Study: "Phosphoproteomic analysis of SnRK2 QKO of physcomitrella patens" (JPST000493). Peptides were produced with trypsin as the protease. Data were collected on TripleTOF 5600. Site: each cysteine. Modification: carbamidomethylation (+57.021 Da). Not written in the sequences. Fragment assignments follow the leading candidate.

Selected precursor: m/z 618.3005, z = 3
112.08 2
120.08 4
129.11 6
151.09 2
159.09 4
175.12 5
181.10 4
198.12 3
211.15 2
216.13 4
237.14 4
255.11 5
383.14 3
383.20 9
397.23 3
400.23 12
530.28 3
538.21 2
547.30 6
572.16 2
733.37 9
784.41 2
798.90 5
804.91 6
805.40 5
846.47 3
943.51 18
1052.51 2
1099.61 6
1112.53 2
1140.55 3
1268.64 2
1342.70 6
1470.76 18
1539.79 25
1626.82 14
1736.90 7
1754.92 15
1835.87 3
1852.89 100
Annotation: imm F = 120.08 | imm W = 159.09 | y1 = 175.12 | b2-H2O = 198.12 | b2 = 216.13 | b3 = 383.14 | y4-NH3 = 383.20 | y4 = 400.23 | y5-NH3 = 530.28 | y5 = 547.30 | y6 = 733.37 | y7 = 846.47 | y8 = 943.51 | y9 = 1099.61 | y11-NH3 = 1268.64 | y12 = 1342.70 | y14 = 1470.76 | y15-H3PO4 = 1539.79 | y16-H3PO4 = 1626.82 | precursor = 1852.89
Peptide: KSS(ph)GAGADRPLWFPGAR (0.70); else KS(ph)SGAGADRPLWFPGAR (0.25)
Localization is not certain.
Measured neutral mass: 1851.880 Da